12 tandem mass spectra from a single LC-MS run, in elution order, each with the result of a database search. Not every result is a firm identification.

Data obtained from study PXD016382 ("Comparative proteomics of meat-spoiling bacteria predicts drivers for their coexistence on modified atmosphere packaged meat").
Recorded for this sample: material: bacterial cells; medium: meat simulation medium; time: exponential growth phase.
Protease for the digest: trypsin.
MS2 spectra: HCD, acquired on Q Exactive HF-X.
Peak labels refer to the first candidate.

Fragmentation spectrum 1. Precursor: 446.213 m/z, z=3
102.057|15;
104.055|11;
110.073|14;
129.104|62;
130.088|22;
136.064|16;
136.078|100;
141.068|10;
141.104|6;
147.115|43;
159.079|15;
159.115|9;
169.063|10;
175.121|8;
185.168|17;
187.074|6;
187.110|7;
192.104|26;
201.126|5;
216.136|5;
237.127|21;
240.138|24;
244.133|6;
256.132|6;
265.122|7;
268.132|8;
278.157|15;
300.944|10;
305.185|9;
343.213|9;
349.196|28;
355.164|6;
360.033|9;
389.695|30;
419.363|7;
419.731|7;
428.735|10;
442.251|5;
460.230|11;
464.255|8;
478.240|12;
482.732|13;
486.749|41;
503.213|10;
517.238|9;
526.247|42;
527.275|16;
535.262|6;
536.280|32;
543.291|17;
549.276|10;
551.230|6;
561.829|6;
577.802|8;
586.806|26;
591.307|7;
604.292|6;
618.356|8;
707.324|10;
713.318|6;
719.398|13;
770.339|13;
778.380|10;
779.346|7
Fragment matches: [(147.12, "y(1) +K"), (278.16, "y(2) +M"), (349.20, "y(3) +A"), (478.24, "y(4) +E"), (549.28, "y(5) +A"), (482.73, "y(8)++ +K(cam)DD"), (526.25, "y(9)++ +S"), (604.29, "y(11)++ +GV"), (187.07, "b(2) +EG"), (129.10, "y(1)-H2O"), (130.09, "y(1)-NH3"), (460.23, "y(4)-H2O"), (517.24, "y(9)-H2O++"), (169.06, "b(2)-H2O"), (268.13, "b(3)-H2O"), (355.16, "b(4)-H2O"), (770.34, "b(7)-H2O"), (102.06, "a(1)"), (159.08, "a(2)"), (244.13, "int(GVS)"), (503.21, "int(SK(cam)DD)"), (104.06, "Imm-M")]
Peptide: EGVSK(cam)DDAEAMK
Confidence: 70%
Not ruled out: something unlisted (prob. 30%)

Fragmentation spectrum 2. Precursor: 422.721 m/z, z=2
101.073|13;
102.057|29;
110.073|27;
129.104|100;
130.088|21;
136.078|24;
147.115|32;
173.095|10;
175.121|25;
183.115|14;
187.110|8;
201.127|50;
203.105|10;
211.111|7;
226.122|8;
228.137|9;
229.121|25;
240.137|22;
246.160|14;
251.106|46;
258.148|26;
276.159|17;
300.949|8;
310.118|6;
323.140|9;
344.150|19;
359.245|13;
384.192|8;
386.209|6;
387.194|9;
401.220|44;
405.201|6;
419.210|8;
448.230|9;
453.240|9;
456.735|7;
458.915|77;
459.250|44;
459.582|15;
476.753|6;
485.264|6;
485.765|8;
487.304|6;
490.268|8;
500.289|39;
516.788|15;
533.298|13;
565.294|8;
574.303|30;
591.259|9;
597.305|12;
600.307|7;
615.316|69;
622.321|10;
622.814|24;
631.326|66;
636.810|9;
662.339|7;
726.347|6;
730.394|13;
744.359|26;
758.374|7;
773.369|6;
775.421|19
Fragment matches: [(175.12, "y(1) +R"), (401.22, "y(3) +PE"), (500.29, "y(4) +V"), (615.32, "y(5) +D"), (744.36, "y(6) +E"), (229.12, "b(2) +VE"), (344.15, "b(3) +D"), (384.19, "y(3)-NH3"), (597.31, "y(5)-H2O"), (726.35, "y(6)-H2O"), (211.11, "b(2)-H2O"), (201.13, "a(2)"), (102.06, "Imm-E")]
Peptide: VEDVPER via the M+1 peak
Confidence: 98%
Molecular formula: C35H58N10O14

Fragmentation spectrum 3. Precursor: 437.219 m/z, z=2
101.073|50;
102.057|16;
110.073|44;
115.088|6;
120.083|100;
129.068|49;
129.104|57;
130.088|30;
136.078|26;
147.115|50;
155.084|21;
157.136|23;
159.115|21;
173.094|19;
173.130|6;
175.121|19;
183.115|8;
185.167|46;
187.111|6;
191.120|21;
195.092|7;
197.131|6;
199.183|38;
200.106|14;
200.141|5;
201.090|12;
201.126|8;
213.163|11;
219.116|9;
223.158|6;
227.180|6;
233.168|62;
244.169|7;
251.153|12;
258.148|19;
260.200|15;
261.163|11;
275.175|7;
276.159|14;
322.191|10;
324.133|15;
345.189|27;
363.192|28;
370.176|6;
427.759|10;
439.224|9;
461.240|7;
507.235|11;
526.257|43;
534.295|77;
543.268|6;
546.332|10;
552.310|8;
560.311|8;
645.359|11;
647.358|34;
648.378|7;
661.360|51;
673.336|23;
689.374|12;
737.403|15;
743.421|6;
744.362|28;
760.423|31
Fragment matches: [(147.12, "y(1) +K"), (276.16, "y(2) +E"), (363.19, "y(3) +S"), (526.26, "y(4) +Y"), (744.36, "y(6) +AF"), (129.07, "b(2) +GA"), (200.11, "b(3) +A"), (129.10, "y(1)-H2O"), (130.09, "y(1)-NH3"), (258.15, "y(2)-H2O"), (101.07, "a(2)"), (102.06, "Imm-E"), (120.08, "Imm-F"), (136.08, "Imm-Y")]
Peptide: GAAFYSEK via the M+1 peak
Confidence: 99%
Molecular formula: C40H57N9O13

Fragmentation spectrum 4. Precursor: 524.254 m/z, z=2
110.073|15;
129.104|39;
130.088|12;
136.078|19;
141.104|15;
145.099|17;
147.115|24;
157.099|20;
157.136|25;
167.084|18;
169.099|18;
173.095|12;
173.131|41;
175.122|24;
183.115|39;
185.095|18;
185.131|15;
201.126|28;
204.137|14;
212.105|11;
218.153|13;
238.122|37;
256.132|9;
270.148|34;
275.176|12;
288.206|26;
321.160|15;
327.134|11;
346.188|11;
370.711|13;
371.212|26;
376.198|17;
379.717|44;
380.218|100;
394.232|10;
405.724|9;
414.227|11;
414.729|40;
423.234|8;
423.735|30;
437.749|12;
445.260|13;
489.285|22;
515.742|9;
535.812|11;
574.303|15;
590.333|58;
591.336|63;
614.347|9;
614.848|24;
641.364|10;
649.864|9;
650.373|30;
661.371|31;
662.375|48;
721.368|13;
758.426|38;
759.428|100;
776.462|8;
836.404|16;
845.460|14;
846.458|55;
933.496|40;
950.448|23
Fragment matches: [(175.12, "y(1) +R"), (346.19, "y(3) +GN"), (445.26, "y(4) +V"), (574.30, "y(5) +E"), (721.37, "y(6) +F"), (836.40, "y(7) +D"), (950.45, "y(8) +N"), (212.11, "b(2) +PN"), (327.13, "b(3) +D"), (515.74, "prec-NH3++")]
Peptide: PNDFEVGNR
Confidence: 90%
Molecular formula: C44H66N14O16

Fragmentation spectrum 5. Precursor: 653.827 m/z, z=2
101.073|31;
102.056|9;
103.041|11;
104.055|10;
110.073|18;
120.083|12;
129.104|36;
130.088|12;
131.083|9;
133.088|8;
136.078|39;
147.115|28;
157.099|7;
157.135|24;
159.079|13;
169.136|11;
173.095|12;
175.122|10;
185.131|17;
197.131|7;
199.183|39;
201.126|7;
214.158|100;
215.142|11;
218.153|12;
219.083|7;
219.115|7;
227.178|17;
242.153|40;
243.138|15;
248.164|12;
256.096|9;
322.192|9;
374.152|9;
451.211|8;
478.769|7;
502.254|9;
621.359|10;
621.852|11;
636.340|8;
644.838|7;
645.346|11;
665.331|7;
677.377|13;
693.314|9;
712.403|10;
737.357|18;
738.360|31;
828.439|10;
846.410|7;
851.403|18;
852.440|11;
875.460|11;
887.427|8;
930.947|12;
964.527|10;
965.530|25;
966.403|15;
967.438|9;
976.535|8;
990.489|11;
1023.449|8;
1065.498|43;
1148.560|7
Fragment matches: [(147.12, "y(1) +K"), (248.16, "y(2) +T"), (712.40, "y(6)"), (875.46, "y(7) +Y"), (990.49, "y(8) +D"), (1148.56, "y(10) +GT"), (159.08, "b(2) +AS"), (129.10, "y(1)-H2O"), (130.09, "y(1)-NH3"), (131.08, "a(2)"), (136.08, "Imm-Y")]
Peptide: ASGTDYTTYVTK
Confidence: 25%
Not ruled out: AIVD(cam)GEFQENK (prob. 20%); something unlisted (prob. 55%)

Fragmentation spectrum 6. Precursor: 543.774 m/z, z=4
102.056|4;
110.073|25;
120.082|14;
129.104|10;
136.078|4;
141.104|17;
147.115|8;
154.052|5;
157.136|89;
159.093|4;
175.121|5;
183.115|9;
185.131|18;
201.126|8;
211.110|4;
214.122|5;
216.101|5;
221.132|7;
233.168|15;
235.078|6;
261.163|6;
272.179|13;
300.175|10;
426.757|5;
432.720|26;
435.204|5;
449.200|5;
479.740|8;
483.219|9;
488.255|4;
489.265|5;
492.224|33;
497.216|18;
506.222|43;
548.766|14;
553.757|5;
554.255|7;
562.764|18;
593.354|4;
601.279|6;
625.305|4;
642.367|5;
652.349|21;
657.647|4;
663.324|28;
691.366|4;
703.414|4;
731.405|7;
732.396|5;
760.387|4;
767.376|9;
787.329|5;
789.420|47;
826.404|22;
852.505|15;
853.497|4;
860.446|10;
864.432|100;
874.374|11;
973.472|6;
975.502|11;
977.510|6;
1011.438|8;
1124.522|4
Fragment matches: [(175.12, "y(1) +R"), (652.35, "y(6)"), (767.38, "y(7) +D"), (864.43, "y(8) +P"), (432.72, "y(8)++"), (977.51, "y(9) +L"), (489.27, "y(9)++"), (625.31, "y(18)+++"), (663.32, "y(19)+++ +N"), (185.13, "b(2) +AI"), (157.14, "a(2)"), (216.10, "int(NT)"), (102.06, "Imm-E"), (110.07, "Imm-H"), (120.08, "Imm-F")]
Peptide: AINTGGRN(deam)GESHLPDGSFSVR
Confidence: 65%
Not ruled out: AIN(deam)TGGRNGESHLPDGSFSVR (prob. 15%); something unlisted (prob. 20%)
Localization is not certain.

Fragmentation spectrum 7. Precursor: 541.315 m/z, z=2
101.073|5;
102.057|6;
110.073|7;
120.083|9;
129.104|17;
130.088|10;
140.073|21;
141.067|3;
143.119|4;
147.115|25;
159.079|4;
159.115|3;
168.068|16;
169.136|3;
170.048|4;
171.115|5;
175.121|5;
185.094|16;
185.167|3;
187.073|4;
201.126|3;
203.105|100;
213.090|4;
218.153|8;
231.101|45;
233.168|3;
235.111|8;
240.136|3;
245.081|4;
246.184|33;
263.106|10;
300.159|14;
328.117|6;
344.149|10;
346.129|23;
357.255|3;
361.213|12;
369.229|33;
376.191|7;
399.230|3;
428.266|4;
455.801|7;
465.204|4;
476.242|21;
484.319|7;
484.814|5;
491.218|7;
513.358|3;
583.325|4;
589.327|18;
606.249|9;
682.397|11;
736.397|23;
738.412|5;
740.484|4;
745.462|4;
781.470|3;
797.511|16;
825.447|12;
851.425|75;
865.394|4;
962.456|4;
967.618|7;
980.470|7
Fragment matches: [(175.12, "y(1) +R"), (369.23, "y(3) +PP"), (583.33, "y(5) +VD"), (682.40, "y(6) +V"), (781.47, "y(7) +V"), (187.07, "b(2) +AD"), (300.16, "b(3) +L"), (399.23, "b(4) +V"), (159.08, "a(2)")]
Peptide: ADLVVVDPPR via the M+1 peak
Confidence: 85%
Not ruled out: something unlisted (prob. 15%)
Molecular formula: C48H81N13O15

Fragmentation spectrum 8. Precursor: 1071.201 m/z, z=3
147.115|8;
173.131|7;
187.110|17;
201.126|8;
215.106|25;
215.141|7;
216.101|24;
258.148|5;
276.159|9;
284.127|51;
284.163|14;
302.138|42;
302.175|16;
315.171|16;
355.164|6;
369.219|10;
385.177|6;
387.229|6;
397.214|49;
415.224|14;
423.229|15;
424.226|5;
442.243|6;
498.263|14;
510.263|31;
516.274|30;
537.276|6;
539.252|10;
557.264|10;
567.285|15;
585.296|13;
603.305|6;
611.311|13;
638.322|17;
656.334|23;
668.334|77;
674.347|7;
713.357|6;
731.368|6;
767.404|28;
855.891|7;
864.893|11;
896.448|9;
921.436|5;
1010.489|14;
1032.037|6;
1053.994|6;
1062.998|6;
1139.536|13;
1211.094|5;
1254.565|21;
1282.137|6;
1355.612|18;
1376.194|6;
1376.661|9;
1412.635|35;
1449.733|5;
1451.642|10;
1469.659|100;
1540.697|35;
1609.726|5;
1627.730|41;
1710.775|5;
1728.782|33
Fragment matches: -
Peptide: no peptide assigned

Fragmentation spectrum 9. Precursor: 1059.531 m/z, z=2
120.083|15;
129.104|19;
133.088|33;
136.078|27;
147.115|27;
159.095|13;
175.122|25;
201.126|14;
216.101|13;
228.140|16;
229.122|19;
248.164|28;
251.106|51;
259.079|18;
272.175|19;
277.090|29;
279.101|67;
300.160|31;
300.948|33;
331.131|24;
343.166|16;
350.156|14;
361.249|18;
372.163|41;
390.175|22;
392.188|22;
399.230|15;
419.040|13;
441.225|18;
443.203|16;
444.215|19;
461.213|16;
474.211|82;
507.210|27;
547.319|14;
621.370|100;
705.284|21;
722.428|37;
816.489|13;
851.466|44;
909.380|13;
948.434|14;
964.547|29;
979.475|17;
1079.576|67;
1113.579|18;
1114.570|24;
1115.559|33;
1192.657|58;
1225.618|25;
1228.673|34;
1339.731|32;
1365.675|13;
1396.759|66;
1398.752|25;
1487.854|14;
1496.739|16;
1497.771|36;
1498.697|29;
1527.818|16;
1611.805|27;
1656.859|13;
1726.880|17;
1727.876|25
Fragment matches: [(147.12, "y(1) +K"), (248.16, "y(2) +T"), (361.25, "y(3) +L"), (621.37, "y(5) +PY"), (722.43, "y(6) +T"), (851.47, "y(7) +E"), (964.55, "y(8) +I"), (1079.58, "y(9) +D"), (1192.66, "y(10) +I"), (1339.73, "y(11) +F"), (1396.76, "y(12) +G"), (1726.88, "y(15) +DNT"), (279.10, "b(2) +N(deam)Y"), (392.19, "b(3) +L"), (507.21, "b(4) +D"), (129.10, "y(1)-H2O"), (705.28, "b(6)-NH3"), (909.38, "b(8)-NH3"), (251.11, "a(2)"), (201.13, "int(LD-CO)"), (216.10, "int(NT)"), (229.12, "int(LD)"), (331.13, "int(DNT)"), (343.17, "int(LDN)"), (444.22, "int(LDNT)"), (120.08, "Imm-F"), (136.08, "Imm-Y"), (1727.88, "y(15) isotope")]
Peptide: N(deam)YLDNTGFIDIETPYLTK
Confidence: 95%
Molecular formula: C97H144N20O33

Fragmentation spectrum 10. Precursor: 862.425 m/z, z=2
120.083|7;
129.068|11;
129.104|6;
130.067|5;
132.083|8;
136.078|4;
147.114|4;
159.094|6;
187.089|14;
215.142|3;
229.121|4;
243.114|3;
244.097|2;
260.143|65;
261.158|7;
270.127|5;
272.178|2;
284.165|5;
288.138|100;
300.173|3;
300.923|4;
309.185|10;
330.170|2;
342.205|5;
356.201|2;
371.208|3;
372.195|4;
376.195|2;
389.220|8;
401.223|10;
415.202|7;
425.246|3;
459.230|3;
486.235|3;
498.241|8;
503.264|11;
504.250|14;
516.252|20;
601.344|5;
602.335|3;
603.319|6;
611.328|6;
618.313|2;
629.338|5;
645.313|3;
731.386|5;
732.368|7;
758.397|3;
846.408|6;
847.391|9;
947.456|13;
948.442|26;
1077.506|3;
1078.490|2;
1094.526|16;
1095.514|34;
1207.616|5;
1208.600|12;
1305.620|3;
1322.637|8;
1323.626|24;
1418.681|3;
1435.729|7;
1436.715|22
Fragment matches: [(147.11, "y(1) +K"), (261.16, "y(2) +N"), (389.22, "y(3) +Q"), (504.25, "y(4) +N(deam)"), (603.32, "y(5) +V"), (732.37, "y(6) +E"), (847.39, "y(7) +D"), (948.44, "y(8) +T"), (1095.51, "y(9) +F"), (1208.60, "y(10) +L"), (1323.63, "y(11) +D"), (1436.72, "y(12) +L"), (288.14, "b(2) +TW"), (401.22, "b(3) +L"), (516.25, "b(4) +D"), (629.34, "b(5) +L"), (129.10, "y(1)-H2O"), (371.21, "y(3)-H2O"), (372.20, "y(3)-NH3"), (486.24, "y(4)-H2O"), (1077.51, "y(9)-H2O"), (1078.49, "y(9)-NH3"), (1305.62, "y(11)-H2O"), (270.13, "b(2)-H2O"), (498.24, "b(4)-H2O"), (611.33, "b(5)-H2O"), (758.40, "b(6)-H2O"), (260.14, "a(2)"), (601.34, "a(5)"), (229.12, "int(LD)"), (243.11, "int(QN)"), (244.10, "int(N(deam)Q)"), (272.18, "int(WL-CO)"), (300.17, "int(WL)"), (342.21, "int(LDL)"), (376.20, "int(DLF)"), (415.20, "int(WLD)"), (120.08, "Imm-F"), (159.09, "Imm-W")]
Peptide: TWLDLFTDEVN(deam)QNK
Confidence: 95%
Molecular formula: C77H114N18O27

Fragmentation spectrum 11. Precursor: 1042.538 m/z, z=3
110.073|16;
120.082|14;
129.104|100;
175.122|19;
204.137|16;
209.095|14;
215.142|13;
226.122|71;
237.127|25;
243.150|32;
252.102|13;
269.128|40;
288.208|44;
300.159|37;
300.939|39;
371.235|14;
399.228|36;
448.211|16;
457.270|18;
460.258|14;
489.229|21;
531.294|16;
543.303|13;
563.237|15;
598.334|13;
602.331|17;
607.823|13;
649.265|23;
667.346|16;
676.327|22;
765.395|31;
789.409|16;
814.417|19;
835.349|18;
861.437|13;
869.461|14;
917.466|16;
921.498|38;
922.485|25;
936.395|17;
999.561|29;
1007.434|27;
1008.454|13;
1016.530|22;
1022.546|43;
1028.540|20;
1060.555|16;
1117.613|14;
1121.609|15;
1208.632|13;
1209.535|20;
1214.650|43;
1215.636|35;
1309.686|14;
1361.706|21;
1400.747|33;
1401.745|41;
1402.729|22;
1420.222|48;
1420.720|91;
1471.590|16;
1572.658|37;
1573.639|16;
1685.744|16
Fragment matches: [(175.12, "y(1) +R"), (288.21, "y(2) +L"), (460.26, "y(4) +GD"), (531.29, "y(5) +A"), (602.33, "y(6) +A"), (765.40, "y(7) +Y"), (921.50, "y(9) +GV"), (1022.55, "y(10) +T"), (1121.61, "y(11) +V"), (1208.63, "y(12) +S"), (1309.69, "y(13) +T"), (457.27, "b(4)"), (999.56, "b(9)"), (1420.72, "y(14)-H2O"), (869.46, "b(8)-NH3"), (215.14, "a(2)"), (120.08, "Imm-F")]
Peptide: IELTPQGFIPTN(deam)ELMETSVTGVYAAGDLR via the M+2 peak
Confidence: 80%
Not ruled out: IELTPQGFIPTNELMETSVTGVYAAGDLR via the M+3 peak (prob. 10%)
Deamidation and a 13C precursor both add about 1 Da.

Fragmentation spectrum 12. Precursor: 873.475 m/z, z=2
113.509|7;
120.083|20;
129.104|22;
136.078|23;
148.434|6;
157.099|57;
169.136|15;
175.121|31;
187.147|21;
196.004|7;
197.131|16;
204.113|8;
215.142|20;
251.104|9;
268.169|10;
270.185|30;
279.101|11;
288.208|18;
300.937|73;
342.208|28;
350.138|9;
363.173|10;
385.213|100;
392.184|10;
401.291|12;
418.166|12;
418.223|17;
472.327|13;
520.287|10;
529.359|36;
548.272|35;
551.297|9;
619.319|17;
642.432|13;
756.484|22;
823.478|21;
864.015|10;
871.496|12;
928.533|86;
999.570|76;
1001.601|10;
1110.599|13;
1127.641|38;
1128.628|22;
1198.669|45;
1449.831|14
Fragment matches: [(175.12, "y(1) +R"), (288.21, "y(2) +L"), (401.29, "y(3) +L"), (472.33, "y(4) +A"), (529.36, "y(5) +G"), (642.43, "y(6) +I"), (756.48, "y(7) +N"), (928.53, "y(9) +GD"), (999.57, "y(10) +A"), (1127.64, "y(11) +Q"), (1198.67, "y(12) +A"), (157.10, "b(1) +(carb)-L"), (270.19, "b(2) +L"), (385.21, "b(3) +D"), (548.27, "b(4) +Y"), (619.32, "b(5) +A"), (1110.60, "y(11)-NH3"), (129.10, "a(1)"), (520.29, "a(4)"), (251.10, "int(DY-CO)"), (279.10, "int(DY)"), (350.14, "int(DYA)"), (363.17, "int(YAQ)"), (392.18, "int(LDY)"), (136.08, "Imm-Y")]
Peptide: (carb)-LLDYAQAGDNIGALLR
Confidence: 90%
Molecular formula: C76H124N22O25